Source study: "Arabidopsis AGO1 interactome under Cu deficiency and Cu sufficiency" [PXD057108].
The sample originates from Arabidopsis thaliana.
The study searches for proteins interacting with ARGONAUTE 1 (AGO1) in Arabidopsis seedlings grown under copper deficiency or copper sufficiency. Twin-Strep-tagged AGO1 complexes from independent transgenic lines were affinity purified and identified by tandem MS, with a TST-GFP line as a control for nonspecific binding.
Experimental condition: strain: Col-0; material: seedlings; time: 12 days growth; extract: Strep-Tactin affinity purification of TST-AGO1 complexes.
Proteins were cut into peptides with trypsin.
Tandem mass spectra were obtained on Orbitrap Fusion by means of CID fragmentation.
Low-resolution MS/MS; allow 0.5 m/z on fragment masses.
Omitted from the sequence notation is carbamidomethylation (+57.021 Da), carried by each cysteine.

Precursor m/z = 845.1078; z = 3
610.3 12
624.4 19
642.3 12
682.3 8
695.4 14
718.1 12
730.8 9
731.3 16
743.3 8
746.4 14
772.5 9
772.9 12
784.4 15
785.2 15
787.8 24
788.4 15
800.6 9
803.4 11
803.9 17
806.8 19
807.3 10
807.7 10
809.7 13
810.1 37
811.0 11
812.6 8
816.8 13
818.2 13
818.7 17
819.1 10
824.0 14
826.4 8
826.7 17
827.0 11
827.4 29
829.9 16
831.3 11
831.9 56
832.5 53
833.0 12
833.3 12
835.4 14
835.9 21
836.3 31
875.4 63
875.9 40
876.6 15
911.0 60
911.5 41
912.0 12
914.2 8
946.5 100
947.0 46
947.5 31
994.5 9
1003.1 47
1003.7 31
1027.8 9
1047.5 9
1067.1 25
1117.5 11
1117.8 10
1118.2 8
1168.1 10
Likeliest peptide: VTVTQLAASGNQGTGSQIADISMRK, probability 0.90
Chemical formula: C104H181N33O38S
Monoisotopic mass: 2532.2966 Da
Error: +2.0 ppm
Explained intensity: 35%
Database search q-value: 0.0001
Protein match: UBP1-associated protein 2C (UBA2C, Q9LKA4)
Protein positions: 144-168
Organism: Arabidopsis thaliana
Precursor neutral mass: 2532.302 Da
Order not fixed by the main ion series: V1-V3, G10-N11, G13-K25
Peak assignments: 946.5 (y19²⁺), 875.4 (y17²⁺), 911.0 (y18²⁺), 831.9 (y16²⁺), 1003.1 (y20²⁺), 1067.1 (y21²⁺), 624.4 (b6-H2O), 784.4 (b8), 695.4 (b7-H2O), 746.4 (y14²⁺), 642.3 (b6), 803.4 (y15²⁺ or y7-NH3), 1117.5 (y22²⁺), 682.3 (y13²⁺)